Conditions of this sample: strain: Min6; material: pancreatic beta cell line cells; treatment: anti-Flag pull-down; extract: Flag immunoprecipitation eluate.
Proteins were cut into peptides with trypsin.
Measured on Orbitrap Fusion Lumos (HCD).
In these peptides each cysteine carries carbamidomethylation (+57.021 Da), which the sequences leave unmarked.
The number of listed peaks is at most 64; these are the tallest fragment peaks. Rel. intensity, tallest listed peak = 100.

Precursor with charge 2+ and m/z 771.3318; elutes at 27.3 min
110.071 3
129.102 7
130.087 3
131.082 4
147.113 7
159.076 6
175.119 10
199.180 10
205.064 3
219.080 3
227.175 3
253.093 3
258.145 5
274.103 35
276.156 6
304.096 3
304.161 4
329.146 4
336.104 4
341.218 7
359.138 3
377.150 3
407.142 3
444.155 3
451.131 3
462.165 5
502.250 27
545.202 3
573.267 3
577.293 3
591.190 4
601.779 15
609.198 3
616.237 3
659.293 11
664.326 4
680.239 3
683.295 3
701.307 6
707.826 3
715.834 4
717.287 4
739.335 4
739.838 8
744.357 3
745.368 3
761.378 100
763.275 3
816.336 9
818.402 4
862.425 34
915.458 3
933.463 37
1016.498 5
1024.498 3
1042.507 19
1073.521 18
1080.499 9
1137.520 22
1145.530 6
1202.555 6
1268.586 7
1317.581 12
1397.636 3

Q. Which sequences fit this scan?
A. SADMGM(ox)ATPSSSVER
Posterior probability: 99%
Other contenders: n/a

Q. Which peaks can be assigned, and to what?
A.
175.119 y1+
304.161 y2+
577.293 y5+
664.326 y6+
761.378 y7+
862.425 y8+
933.463 y9+
1080.499 y10+
1137.520 y11+
159.076 b2+
274.103 b3+
462.165 b5+
609.198 b6+
680.239 b7+
744.357 y7-NH3+
915.458 y9-H2O+
1016.498 y10-CH4SO+
1073.521 y11-CH4SO+
683.295 y13-H2O++
444.155 b5-H2O+
545.202 b6-CH4SO+
591.190 b6-H2O+
616.237 b7-CH4SO+
717.287 b8-CH4SO+
763.275 b8-H2O+
131.082 a2+
739.335 parent-CH4SO++
205.064 int GM(ox)
219.080 int M(ox)A
304.096 int DMG
336.104 int MGM(ox)
377.150 int GM(ox)AT
407.142 int MGM(ox)A
451.131 int DMGM(ox)